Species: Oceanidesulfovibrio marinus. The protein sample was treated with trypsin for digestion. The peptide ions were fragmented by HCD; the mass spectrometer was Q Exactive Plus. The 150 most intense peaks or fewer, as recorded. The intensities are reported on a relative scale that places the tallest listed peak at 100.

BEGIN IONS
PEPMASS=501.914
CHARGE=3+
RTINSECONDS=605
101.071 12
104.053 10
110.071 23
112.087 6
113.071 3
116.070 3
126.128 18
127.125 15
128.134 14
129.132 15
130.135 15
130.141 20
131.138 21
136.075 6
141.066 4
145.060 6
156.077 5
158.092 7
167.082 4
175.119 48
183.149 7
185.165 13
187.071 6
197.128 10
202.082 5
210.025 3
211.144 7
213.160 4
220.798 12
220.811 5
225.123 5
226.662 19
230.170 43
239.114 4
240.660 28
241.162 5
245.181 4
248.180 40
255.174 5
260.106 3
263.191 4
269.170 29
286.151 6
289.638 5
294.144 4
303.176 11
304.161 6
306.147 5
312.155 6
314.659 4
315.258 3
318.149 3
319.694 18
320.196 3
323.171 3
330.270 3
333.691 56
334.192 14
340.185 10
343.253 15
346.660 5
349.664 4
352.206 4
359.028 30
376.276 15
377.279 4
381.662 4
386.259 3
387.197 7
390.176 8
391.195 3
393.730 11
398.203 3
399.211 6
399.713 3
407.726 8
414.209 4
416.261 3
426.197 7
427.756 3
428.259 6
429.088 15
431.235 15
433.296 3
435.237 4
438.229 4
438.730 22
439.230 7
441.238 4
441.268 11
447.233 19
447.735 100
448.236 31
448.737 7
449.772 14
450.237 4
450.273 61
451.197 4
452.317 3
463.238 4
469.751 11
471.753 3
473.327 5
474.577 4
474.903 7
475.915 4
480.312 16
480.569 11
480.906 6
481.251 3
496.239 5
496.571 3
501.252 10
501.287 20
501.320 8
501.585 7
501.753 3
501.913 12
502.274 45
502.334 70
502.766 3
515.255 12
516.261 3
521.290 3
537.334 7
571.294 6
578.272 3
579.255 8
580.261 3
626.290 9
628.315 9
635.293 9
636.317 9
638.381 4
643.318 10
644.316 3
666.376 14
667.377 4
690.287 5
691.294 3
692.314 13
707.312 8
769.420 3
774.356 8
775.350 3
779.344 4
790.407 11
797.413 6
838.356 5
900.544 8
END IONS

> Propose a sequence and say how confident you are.
[TMT6plex]-LHGEMQQM[Oxidation]ER (99%)

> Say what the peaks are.
101.071 immonium Q, 104.053 immonium M, 110.071 immonium H, 112.087 immonium R-NH3, 126.128 reporter ion, 127.125 reporter ion, 128.134 reporter ion, 129.132 reporter ion, 130.135 reporter ion, 130.141 reporter ion, 131.138 reporter ion, 158.092 y1-NH3, 175.119 y1, 230.170 tag ion, 240.660 b2 2+, 241.162 b2 2+ iso1, 269.170 b3 2+, 286.151 y2-H2O, 304.161 y2, 315.258 a1, 333.691 b4 2+, 334.192 b4 2+ iso1, 343.253 b1, 387.197 y3-CH4SO, 399.211 b5 2+, 399.713 b5 2+ iso1, 451.197 y3, 452.317 a2, 463.238 b6 2+, 480.312 b2, 496.239 parent-NH3 3+, 496.571 parent-NH3 3+ iso1, 501.913 parent 3+, 515.255 y4-CH4SO, 516.261 y4-CH4SO iso1, 537.334 b3, 579.255 y4, 580.261 y4 iso1, 638.381 a4, 643.318 y5-CH4SO, 644.316 y5-CH4SO iso1, 666.376 b4, 667.377 b4 iso1, 690.287 y5-NH3, 691.294 y5-NH3 iso1, 707.312 y5, 769.420 a5, 774.356 y6-CH4SO, 797.413 b5, 838.356 y6

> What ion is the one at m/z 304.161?
Ion y2 is the peak at m/z 304.161: the last 2 residues (ER), charge 1+.